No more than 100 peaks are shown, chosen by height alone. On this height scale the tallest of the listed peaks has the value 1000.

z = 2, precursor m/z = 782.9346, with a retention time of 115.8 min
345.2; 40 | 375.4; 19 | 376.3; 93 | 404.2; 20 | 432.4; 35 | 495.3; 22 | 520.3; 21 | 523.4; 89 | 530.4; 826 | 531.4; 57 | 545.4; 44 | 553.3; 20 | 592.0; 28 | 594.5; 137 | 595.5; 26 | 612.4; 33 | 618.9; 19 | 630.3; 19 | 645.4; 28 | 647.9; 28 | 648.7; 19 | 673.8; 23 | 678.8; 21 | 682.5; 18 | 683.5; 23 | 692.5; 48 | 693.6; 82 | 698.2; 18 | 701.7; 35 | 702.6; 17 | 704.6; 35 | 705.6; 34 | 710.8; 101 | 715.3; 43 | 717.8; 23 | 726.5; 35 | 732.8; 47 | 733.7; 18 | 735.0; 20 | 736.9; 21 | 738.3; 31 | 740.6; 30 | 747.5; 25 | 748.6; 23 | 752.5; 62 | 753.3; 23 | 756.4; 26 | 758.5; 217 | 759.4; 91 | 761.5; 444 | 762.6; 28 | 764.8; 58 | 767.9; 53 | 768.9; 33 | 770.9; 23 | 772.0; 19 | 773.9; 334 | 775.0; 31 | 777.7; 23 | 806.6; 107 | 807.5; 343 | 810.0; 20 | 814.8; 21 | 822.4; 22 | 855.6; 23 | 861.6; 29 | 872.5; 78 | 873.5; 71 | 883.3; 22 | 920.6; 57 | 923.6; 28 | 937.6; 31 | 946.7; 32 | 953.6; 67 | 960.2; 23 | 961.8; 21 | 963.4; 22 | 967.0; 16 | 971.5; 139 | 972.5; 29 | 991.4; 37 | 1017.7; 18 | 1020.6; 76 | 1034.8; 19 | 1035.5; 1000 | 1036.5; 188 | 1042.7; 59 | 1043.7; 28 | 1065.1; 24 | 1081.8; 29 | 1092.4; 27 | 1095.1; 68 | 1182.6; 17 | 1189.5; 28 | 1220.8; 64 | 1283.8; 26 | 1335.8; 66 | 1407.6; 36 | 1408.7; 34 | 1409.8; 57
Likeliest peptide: (tmt)-DSLFDLDGPK(tmt)
Confidence: 0.99
Calculated monoisotopic mass: 1563.8550 Da | Precursor mass error: -0.2 ppm | Bonds covered: 8 of 9 | Protein: PHD finger protein 23 (PHF23, Q9BUL5) | Position in protein: 135-144 | Precursor neutral mass: 1563.855 Da | Residues whose order the peaks leave open: G8-P9
Fragment assignments: 376.3 [y1], 530.4 [y3], 645.4 [y4], 758.5 [y5], 1020.6 [y7], 1220.8 [y9], 345.2 [b1], 432.4 [b2], 545.4 [b3], 692.5 [b4], 807.5 [b5], 920.6 [b6], 1035.5 [b7], 855.6 [y6-H2O], 404.2 [a2], 773.9 [precursor-H2O++], 531.4 [y3 M+1], 759.4 [y5 M+1], 1036.5 [b7 M+1]

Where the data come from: Sample: Homo sapiens. Digestion of the proteins employed trypsin. Spectra were acquired by CID fragmentation; the instrument was Orbitrap Fusion Lumos. Fragment m/z values are accurate only to about 0.5.